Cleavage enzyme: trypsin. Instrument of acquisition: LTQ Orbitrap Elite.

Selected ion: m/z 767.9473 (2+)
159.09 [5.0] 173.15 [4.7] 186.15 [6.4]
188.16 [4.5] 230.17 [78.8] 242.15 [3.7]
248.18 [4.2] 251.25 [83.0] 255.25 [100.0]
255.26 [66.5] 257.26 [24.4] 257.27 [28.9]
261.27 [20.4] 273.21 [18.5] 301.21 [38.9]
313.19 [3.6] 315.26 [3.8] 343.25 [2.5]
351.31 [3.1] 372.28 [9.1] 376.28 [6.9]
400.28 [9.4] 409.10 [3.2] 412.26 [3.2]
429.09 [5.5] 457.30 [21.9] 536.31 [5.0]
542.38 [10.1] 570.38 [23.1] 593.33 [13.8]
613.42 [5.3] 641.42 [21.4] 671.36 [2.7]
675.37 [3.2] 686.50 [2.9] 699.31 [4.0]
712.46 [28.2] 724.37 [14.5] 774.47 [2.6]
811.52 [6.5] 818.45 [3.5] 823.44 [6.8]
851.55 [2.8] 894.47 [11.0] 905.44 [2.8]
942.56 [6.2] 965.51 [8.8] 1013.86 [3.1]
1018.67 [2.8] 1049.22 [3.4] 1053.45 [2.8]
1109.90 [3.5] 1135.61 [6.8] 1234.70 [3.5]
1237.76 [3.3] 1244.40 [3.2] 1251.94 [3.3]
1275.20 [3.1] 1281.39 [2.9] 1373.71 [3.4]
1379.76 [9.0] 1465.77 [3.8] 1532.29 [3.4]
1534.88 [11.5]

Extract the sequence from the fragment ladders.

The precursor m/z of 767.9473 at charge 2+ translates to a neutral mass of 1533.880 Da.

y ladder, starting at 19.018 for water plus a proton, read from the C-terminus:
y1 376.28: +357.26 = K(+229.16)
y2 536.31: +160.03 = C(+57.02)
y3 593.33: +57.02 = G
y4 724.37: +131.04 = M
y5 823.44: +99.07 = V
y6 894.47: +71.03 = A
y7 965.51: +71.04 = A
y9 1135.61: +170.10 = a gap that may be A + V, or G + L/I (this step gives no order)
Step from the final y ion to the whole peptide (MH+): 399.28 = a gap that may be A + V, or G + L/I, after taking off the terminal +229.16 (this step gives no order)

With a proton (1.007) as the starting point, the b ladder from the N-terminus reads:
b1 301.21: +300.20 = A with the terminal +229.16
b2 400.28: +99.07 = V
b3 457.30: +57.02 = G
b4 570.38: +113.08 = L/I
b5 641.42: +71.04 = A
b6 712.46: +71.04 = A
b7 811.52: +99.06 = V
b8 942.56: +131.04 = M
The last b ion falls 574.32 short of MH+ minus water, which corresponds to a gap, left open

Peptide matched to the spectrum: (tmt)-AVGLAAVMGC(cam)K(tmt), computed mass 1533.878 Da. These steps cannot tell L from I.

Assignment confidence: 99%
Assignments: 376.28 (y1); 536.31 (y2); 593.33 (y3); 724.37 (y4); 823.44 (y5); 894.47 (y6); 965.51 (y7); 1135.61 (y9); 301.21 (b1); 400.28 (b2); 457.30 (b3); 570.38 (b4); 641.42 (b5); 712.46 (b6); 811.52 (b7); 942.56 (b8); 273.21 (a1); 372.28 (a2); 542.38 (a4); 613.42 (a5); 1534.88 (prec); 242.15 (int. GLA); 313.19 (int. GLAA); 230.17 (intact tag)